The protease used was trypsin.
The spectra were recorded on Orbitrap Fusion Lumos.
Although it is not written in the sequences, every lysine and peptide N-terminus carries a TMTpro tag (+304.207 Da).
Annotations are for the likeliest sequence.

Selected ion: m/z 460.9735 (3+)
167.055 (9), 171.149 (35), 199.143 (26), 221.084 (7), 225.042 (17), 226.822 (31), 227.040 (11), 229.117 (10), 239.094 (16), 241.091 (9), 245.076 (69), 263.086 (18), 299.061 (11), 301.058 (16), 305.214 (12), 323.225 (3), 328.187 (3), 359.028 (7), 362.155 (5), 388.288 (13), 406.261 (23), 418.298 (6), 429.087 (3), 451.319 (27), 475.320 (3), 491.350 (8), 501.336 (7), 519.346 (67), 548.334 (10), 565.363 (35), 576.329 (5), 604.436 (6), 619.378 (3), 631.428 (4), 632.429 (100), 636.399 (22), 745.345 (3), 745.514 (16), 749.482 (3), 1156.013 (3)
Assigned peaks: 451.32: y1 +K; 565.36: y2 +N; 636.40: y3 +A; 749.48: y4 +L; 406.26: b1 +T; 519.35: b2 +I; 632.43: b3 +L; 745.51: b4 +L; 548.33: y2-NH3; 619.38: y3-NH3; 501.34: b2-H2O; 491.35: a2; 604.44: a3; 305.21: cleaved tag
Assignment: TILLANK - secure, 99%
PTMs: only the fixed ones; Elemental formula: C51[13C]14H115N11[15N]4O16; Calculated monoisotopic mass: 1379.8997 Da; Mass error: -0.8 ppm; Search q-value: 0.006